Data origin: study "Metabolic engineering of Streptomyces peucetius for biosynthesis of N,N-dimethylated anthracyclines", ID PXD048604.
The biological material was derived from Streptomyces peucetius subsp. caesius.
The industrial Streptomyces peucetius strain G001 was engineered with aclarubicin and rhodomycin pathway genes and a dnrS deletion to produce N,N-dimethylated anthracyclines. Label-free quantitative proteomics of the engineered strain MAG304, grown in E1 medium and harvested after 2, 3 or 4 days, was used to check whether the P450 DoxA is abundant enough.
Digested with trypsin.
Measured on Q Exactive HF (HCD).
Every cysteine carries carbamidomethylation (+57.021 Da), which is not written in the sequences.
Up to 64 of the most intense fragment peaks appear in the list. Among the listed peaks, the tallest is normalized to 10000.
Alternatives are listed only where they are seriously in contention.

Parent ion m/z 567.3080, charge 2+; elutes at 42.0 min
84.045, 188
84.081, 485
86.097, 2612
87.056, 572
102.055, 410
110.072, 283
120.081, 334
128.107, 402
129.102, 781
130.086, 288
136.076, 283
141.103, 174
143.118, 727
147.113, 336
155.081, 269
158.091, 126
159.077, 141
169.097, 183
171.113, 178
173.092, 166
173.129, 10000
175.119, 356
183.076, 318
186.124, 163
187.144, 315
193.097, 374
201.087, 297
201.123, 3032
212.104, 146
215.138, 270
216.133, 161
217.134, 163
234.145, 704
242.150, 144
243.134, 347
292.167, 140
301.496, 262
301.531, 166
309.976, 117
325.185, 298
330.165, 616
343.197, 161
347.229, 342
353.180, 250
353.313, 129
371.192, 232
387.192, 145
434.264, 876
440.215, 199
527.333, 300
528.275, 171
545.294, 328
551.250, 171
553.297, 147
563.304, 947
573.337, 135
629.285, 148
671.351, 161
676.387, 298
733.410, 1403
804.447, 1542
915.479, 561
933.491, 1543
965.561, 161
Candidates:
1) SLEAGLESLSK - 0.99
Elemental formula: C48H84N12O19
Backbone bonds with an ion: 9 of 10
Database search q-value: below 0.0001
Neutral mass: 1132.601 Da
Ion assignments:
imm(E-H2O)	84.045
imm(K-NH3)	84.081
imm(L/I)	86.097
imm(E)	102.055
y1-H2O	129.102
y1-NH3	130.086
internal GL-CO	143.118
y1	147.113
internal GL	171.113
internal EA-CO	173.092
a2	173.129
internal EA-H2O	183.076
internal EA	201.087
b2	201.123
internal LE-CO	215.138
y2-H2O	216.133
y2	234.145
internal AGL	242.150
internal LE	243.134
b3	330.165
y3	347.229
internal LEAG	371.192
y4	434.264
b5-H2O	440.215
y5-H2O	545.294
b6-H2O	553.297
y5	563.304
y6	676.387
y7	733.410
y8	804.447
y9-H2O	915.479
y9	933.491